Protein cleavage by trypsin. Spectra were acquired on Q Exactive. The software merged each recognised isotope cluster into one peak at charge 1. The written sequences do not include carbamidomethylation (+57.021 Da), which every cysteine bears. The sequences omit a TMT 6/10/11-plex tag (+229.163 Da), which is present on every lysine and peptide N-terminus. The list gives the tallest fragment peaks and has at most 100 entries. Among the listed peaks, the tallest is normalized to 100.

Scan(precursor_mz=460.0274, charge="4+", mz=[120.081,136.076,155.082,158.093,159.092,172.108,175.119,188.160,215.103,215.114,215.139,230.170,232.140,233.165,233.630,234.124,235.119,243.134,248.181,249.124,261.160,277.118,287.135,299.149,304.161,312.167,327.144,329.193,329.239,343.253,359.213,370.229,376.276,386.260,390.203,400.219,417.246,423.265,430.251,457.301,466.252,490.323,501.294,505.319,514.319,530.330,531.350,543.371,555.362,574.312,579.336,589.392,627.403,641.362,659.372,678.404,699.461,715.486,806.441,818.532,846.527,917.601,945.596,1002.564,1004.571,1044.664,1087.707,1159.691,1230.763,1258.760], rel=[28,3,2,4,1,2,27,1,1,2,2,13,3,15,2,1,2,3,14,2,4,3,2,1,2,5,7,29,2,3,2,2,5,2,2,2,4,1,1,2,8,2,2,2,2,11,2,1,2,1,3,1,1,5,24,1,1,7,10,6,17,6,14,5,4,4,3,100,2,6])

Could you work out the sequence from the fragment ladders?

The precursor at m/z 460.0274 with charge 4+ has a neutral mass of 1836.080 Da.

y series, reading in from the C-terminus, initial value water plus a proton (19.018):
y1 175.119: +156.101 = R
y2 232.140: +57.021 = G
y3 329.193: +97.053 = P
y4 466.252: +137.059 = H
y5 579.336: +113.084 = L/I
y6 678.404: +99.068 = V
Going from the last y ion to the whole peptide (MH+): 1158.68 = an unassigned stretch

b ladder, read from the N-terminal end, beginning with a proton (1.007):
b2 715.486: +714.479 = possibly K(+229.16) + Q, after taking off the terminal +229.16
b3 846.527: +131.041 = M
b4 945.596: +99.069 = V
b5 1044.664: +99.068 = V
b6 1159.691: +115.027 = D
b7 1258.760: +99.069 = V

Result: <714.479>MVVDVLHPGR, incomplete where a mass is shown. Each L may be isoleucine.

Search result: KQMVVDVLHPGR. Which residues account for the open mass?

714.479 Da is [+229.1629]-K[+229.1629]Q, whose residues add up to 714.479.
The whole peptide comes to 1836.081 Da, against 1836.080 measured.

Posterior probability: 0.99
Fragment matches: 1159.69 b6; 329.19 y3; 175.12 y1; 846.53 b3; 945.60 b4; 230.17 cleaved tag; 466.25 y4; 715.49 b2; 917.60 a4; 818.53 a3; 1258.76 b7; 312.17 y3-NH3; 158.09 y1-NH3; 1044.66 b5; 232.14 y2; 579.34 y5; 1230.76 a7; 235.12 HP internal; 215.11 y2-NH3; 233.63 y4²⁺; 155.08 PG internal; 514.32 b5-NH3²⁺; 678.40 y6; 215.10 VD internal